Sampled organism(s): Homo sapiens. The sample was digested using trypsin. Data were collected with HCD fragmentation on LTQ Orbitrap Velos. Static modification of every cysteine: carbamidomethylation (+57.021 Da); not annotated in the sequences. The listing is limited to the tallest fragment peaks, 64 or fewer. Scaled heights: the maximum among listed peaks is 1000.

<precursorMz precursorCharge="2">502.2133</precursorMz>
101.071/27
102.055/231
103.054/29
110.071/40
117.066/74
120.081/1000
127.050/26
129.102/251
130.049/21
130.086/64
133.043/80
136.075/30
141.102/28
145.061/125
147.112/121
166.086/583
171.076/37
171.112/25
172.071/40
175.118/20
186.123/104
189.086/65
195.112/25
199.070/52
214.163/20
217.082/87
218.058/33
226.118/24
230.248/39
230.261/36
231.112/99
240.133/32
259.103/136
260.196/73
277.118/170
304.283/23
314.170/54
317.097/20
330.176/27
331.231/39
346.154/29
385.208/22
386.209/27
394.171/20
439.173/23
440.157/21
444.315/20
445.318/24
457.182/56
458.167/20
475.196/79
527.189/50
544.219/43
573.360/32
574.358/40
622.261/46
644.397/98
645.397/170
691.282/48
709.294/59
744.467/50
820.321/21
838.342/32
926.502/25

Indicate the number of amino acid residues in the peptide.
Residue count: 8.

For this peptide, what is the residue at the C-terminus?
It is phenylalanine (F).

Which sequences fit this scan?
CGKEFSEF, high

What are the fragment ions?
y1 (166.086); b2 (218.058); b3 (346.154); b4 (475.196); b5 (622.261); b6 (709.294); b7 (838.342); y2-H2O (277.118); b4-H2O (457.182); b4-NH3 (458.167); b6-H2O (691.282); b7-H2O (820.321); a1 (133.043); internal-GK (186.123); internal-SE-CO (189.086); internal-SE-H2O (199.070); internal-SE (217.082); imm(E) (102.055); imm(F) (120.081)
Likely interfering peptide: SGNVAELALK, 2+, precursor 501.29. Ions: b2 (145.061); y1 (147.112); b3 (259.103); y2 (260.196); y3 (331.231); y4 (444.315); y5 (573.360); y6 (644.397)